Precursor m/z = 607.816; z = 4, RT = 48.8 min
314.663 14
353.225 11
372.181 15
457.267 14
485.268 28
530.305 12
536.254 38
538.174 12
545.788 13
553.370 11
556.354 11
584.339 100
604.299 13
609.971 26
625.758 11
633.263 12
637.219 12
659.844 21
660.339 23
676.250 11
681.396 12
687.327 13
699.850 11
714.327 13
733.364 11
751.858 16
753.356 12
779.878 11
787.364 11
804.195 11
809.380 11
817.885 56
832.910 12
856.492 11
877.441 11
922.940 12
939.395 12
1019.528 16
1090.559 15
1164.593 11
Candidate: KNEIVPIDSNLDAEILQDHHK 90%
Modified residues: none
Elemental formula: C105H170N30O36
Bond coverage: 9 of 20
Taxon: Homo sapiens
Residues whose order the peaks leave open: K1-E3, D8-N10, L11-D12, E14-Q17, D18-K21
Assignments: b3 = 372.181, b4 = 485.268, y4 = 536.254, y9(2+) = 545.788, b5 = 584.339, y11(2+) = 659.844, b6 = 681.396, y13-17(2+) = 751.858, y14-17(2+) = 809.380, y14(2+) = 817.885, y8 = 1019.528, y9 = 1090.559

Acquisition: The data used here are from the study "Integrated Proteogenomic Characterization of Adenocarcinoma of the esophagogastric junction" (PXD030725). Sample from Homo sapiens. For digestion, trypsin was used. What were the spectra measured on? autoflex.